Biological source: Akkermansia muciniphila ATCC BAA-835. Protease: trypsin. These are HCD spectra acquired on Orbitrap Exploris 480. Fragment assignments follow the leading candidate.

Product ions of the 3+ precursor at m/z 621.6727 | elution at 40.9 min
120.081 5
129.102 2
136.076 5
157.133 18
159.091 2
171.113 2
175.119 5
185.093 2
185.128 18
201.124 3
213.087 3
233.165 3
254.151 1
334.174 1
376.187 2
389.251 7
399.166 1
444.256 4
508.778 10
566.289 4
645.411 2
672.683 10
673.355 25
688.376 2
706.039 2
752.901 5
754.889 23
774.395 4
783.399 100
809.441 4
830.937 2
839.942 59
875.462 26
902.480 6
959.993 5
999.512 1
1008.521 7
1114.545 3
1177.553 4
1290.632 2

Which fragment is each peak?
175.119 (y1+ +R) | 389.251 (y3+ +IT) | 444.256 (y7++) | 508.778 (y8++ +E) | 566.289 (y9++ +D) | 673.355 (y11++ +TL) | 754.889 (y12++ +Y) | 783.399 (y13++ +G) | 839.942 (y14++ +I) | 875.462 (y15++ +A) | 185.128 (b2+ +LA) | 999.512 (y8-NH3+) | 1114.545 (y9-NH3+) | 774.395 (y13-H2O++) | 830.937 (y14-H2O++) | 157.133 (a2+) | 171.113 (int(IG)) | 334.174 (int(IGY)) | 136.076 (Imm-Y)

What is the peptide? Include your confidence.
* LAIGYTLDELRNDITR: 99%

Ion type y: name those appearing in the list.
y1, y3, y7, y8, y9, y11, y12, y13, y14 and y15.

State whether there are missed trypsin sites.
1 in total, after R11.

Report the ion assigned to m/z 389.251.
m/z 389.251 is labelled y3+, which refers to the last 3 residues (ITR), charge 1+.

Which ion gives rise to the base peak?
For m/z 783.399, the assignment is y13++: the last 13 residues (GYTLDELRNDITR), charge 2+.